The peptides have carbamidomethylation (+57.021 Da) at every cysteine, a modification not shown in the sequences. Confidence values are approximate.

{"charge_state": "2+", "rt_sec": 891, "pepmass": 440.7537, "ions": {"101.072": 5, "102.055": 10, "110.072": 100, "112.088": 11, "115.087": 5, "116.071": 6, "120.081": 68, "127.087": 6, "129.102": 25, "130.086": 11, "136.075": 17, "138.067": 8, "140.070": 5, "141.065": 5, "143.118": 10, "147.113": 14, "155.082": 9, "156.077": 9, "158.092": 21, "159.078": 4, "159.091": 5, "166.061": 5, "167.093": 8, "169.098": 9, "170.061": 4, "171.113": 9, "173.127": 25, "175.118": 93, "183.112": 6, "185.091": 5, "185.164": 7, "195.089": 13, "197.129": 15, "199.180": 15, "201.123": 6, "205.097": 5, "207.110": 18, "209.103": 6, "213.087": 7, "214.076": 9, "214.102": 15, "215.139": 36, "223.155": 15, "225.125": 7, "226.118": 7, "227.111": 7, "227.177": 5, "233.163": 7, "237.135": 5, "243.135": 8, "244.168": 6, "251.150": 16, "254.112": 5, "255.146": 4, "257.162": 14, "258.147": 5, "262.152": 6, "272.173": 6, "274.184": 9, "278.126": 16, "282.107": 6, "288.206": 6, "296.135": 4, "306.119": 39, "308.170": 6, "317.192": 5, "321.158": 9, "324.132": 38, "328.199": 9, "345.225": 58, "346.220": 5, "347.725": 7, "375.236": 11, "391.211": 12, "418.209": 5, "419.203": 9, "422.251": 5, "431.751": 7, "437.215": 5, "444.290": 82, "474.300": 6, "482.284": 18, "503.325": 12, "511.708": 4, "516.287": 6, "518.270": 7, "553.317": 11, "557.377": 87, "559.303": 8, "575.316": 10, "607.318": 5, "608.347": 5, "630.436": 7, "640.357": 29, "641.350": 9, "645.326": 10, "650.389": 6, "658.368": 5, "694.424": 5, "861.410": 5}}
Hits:
- EGHLVAVR: 99%
Modified residues: none
Monoisotopic mass: 879.4926 Da
Precursor mass error: +0.2 ppm
Intensity explained: 50%
Protein: DNA-binding protein Rv2175c (Rv2175c, O53509)
Residues: 52-59
Neutral mass: 879.493 Da
Fragment annotation: y1 175.118, y2 274.184, y3 345.225, y4 444.290, y5 557.377, y6 694.424, y6++ 347.725, b3 324.132, b4 437.215, b6 607.318, y1-NH3 158.092, y2-NH3 257.162, y3-NH3 328.199, b3-H2O 306.119, b4-H2O 419.203, b5-H2O 518.270, a1 102.055, a2 159.078, a3 296.135, prec-H2O++ 431.751, int. VA-CO 143.118, int. GH-CO 167.093, int. VA 171.113, int. GH 195.089, int. HL-CO 223.155, int. HL 251.150, int. GHL 308.170, imm. H 110.072, imm. R-NH3 112.088

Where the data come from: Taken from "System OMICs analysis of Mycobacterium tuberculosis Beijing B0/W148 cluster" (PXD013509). Species sampled: Mycobacterium tuberculosis. Experimental condition: material: cells; medium: Middlebrook 7H9 with OADC; extract: whole-cell lysate, in-gel trypsin digest. The protein sample was treated with trypsin for digestion. MS instrument: Q Exactive.